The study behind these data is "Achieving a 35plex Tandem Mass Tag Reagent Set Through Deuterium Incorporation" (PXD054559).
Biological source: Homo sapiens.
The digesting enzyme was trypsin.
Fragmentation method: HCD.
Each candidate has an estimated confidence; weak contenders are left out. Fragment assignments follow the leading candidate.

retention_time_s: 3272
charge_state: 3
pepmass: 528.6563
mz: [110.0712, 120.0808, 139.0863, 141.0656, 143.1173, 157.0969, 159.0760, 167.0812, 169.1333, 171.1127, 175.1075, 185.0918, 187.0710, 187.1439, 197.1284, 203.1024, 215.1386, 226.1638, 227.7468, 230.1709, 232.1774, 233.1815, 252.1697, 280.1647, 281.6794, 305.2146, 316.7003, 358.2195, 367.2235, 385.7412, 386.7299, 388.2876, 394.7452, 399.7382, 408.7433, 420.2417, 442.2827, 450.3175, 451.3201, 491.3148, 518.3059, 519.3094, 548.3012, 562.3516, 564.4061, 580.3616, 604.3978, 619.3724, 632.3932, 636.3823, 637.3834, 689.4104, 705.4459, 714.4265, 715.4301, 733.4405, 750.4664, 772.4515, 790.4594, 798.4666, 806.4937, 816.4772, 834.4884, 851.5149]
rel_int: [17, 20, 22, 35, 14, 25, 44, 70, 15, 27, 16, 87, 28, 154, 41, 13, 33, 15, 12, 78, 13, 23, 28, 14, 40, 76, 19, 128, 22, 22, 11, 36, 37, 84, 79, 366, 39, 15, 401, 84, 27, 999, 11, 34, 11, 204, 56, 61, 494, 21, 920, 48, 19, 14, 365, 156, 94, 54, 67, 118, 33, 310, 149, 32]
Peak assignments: b2 at 519.3094; y3 at 637.3834; b3 at 632.3932; y1 at 451.3201; b1 at 420.2417; b4-H2O at 715.4301; b5-H2O at 816.4772; y2 at 580.3616; b4 at 733.4405; internal-LT-CO at 187.1439; b5 at 834.4884; y4 at 750.4664; internal-TT-H2O at 185.0918; a2 at 491.3148; intact tag at 305.2146; y3-H2O at 619.3724; a3 at 604.3978; internal-GE-CO at 159.0760; internal-LT-H2O at 197.1284; y2-H2O²⁺ at 281.6794; y2-H2O at 562.3516; a5 at 806.4937; internal-LT at 215.1386; y5 at 851.5149; internal-GE at 187.0710; internal-IG at 171.1127; y4-NH3²⁺ at 367.2235; a4 at 705.4459; internal-TT-CO at 175.1075; y1²⁺ at 226.1638; internal-IG-CO at 143.1173; internal-TT at 203.1024
Best match: [TMTpro]-DVLTTIGEK[TMTpro]
Conf.: 0.99
PTMs: a TMTpro tag on the N-terminus and a TMTpro tag on K9; Elemental formula: C58[13C]14H124N12[15N]4O22; Theoretical neutral mass: 1582.9427 Da; Mass error: +2.7 ppm; Bonds covered: 8 of 8; From protein: T-complex protein 11-like protein 1 (TCP11L1, Q9NUJ3); Location: 391-399; Taxon: Homo sapiens